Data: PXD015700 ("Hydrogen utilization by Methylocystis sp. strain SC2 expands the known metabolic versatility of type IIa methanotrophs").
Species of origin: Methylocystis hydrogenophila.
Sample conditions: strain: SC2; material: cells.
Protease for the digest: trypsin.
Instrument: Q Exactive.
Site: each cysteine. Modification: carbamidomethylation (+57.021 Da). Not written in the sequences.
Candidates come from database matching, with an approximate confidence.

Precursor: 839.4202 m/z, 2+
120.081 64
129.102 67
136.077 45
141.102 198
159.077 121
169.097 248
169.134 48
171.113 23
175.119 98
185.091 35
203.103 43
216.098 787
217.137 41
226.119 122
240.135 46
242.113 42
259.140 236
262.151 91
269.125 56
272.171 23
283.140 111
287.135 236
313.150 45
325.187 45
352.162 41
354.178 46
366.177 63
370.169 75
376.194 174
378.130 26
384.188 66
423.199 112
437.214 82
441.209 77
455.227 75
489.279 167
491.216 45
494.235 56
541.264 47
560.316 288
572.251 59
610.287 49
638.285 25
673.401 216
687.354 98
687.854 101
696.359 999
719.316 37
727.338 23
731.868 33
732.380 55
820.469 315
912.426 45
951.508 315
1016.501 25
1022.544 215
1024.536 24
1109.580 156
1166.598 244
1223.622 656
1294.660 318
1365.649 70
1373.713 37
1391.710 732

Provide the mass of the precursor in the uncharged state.
First m/z − 1.00728, then × 2: 1676.826 Da.

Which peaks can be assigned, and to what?
175.119: y1+, 262.151: y2+, 376.194: y3+, 489.279: y4+, 560.316: y5+, 673.401: y6+, 820.469: y7+, 951.508: y8+, 1022.544: y9+, 1109.580: y10+, 1166.598: y11+, 1223.622: y12+, 1294.660: y13+, 1391.710: y14+, 696.359: y14++, 159.077: b2+, 216.098: b3+, 287.135: b4+, 384.188: b5+, 455.227: b6+, 727.338: b10+, 1373.713: y14-H2O+, 687.354: y14-H2O++, 269.125: b4-H2O+, 366.177: b5-H2O+, 437.214: b6-H2O+, 494.235: b7-H2O+, 638.285: b9-H2O+, 259.140: a4+, 141.102: AP-CO internal, 169.097: AP internal, 226.119: GAP internal, 240.135: APA internal, 283.140: GGAP internal, 370.169: PAGGS internal, 441.209: PAGGSA internal, 120.081: immonium F, 687.854: y14-H2O++ isotope

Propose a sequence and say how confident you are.
- TGGAPAGGSAMFLALNSR (99%)

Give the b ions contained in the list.
b2, b3, b4, b5, b6 and b10.

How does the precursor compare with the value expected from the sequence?
From the calculated m/z, 839.4225, an error of -2.7 ppm follows.